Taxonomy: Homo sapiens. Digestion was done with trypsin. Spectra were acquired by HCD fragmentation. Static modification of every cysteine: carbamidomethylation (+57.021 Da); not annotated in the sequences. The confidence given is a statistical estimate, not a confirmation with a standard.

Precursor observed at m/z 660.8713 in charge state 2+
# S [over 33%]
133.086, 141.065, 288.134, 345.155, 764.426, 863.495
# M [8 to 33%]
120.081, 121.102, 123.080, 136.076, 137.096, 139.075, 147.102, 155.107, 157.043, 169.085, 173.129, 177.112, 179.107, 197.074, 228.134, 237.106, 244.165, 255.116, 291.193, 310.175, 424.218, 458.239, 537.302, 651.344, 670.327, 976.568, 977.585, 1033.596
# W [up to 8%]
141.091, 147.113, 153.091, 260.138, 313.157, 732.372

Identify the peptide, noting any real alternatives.
1. (+43.01)-PFGLVINLNYK, probability 99%

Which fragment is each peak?
120.081 imm. F, 136.076 imm. Y, 141.065 b1, 147.113 y1, 228.134 internal-IN, 260.138 a2, 288.134 b2, 310.175 y2, 345.155 b3, 424.218 y3, 458.239 b4, 537.302 y4, 651.344 y5, 764.426 y6, 863.495 y7, 1033.596 y9

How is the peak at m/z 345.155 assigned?
The ion b3 accounts for m/z 345.155: the first 3 residues (PFG), charge 1+.

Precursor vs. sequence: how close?
Theory gives m/z 660.8692; the error is then +3.2 ppm.

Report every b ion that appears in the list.
b1, b2, b3 and b4.